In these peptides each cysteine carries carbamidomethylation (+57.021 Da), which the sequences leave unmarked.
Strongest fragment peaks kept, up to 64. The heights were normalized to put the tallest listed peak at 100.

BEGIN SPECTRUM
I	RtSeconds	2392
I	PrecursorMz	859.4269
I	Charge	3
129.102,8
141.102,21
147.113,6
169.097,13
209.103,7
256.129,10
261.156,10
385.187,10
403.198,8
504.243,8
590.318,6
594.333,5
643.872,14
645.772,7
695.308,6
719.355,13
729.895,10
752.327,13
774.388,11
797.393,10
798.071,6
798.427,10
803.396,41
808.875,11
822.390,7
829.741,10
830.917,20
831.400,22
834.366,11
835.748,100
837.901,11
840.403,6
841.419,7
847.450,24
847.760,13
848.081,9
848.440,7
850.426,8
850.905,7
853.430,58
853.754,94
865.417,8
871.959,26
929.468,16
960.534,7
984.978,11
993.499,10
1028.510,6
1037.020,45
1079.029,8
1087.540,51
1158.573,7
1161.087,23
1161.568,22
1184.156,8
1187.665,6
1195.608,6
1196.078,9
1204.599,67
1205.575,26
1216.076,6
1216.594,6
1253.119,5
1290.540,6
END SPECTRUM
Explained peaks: 147.11 y1 +K, 261.16 y2 +N, 590.32 y5 +ESL, 719.36 y6 +E, 847.45 y7 +K, 960.53 y8 +L, 1187.67 y10 +NL, 594.33 y10²⁺, 643.87 y11²⁺ +V, 729.90 y13²⁺ +GD, 798.43 y14²⁺ +H, 871.96 y15²⁺ +F, 993.50 y17²⁺ +QD, 1037.02 y18²⁺ +S, 1087.54 y19²⁺ +T, 1161.09 y20²⁺ +F, 774.39 y20³⁺, 1204.60 y21²⁺ +S, 803.40 y21³⁺, 1253.12 y22²⁺ +P, 835.75 y22³⁺, 169.10 b2 +AP, 256.13 b3 +S, 403.20 b4 +F, 504.24 b5 +T, 834.37 b8 +SQD, 1290.54 b12, 645.77 b12²⁺, 695.31 b13²⁺ +V, 752.33 b14²⁺ +N, 808.88 b15²⁺ +L, 865.42 b16²⁺ +L, 929.47 b17²⁺ +K, 1158.57 b21²⁺, 129.10 y1-H2O, 1028.51 y18-NH3²⁺, 1079.03 y19-NH3²⁺, 1195.61 y21-H2O²⁺, 1196.08 y21-NH3²⁺, 385.19 b4-H2O, 984.98 b18-H2O²⁺, 141.10 a2, 853.43 p-H2O³⁺, 853.75 p-NH3³⁺
Top hit: APSFTSQDFHGDVNLLKEESLNK (99%)
Chemical formula: C113H174N30O39 | Theoretical neutral mass: 2575.2554 Da | Error: +1.3 ppm | Matched intensity: 79%

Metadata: The experiment used HCD for fragmentation. The peptides are synthetic standards.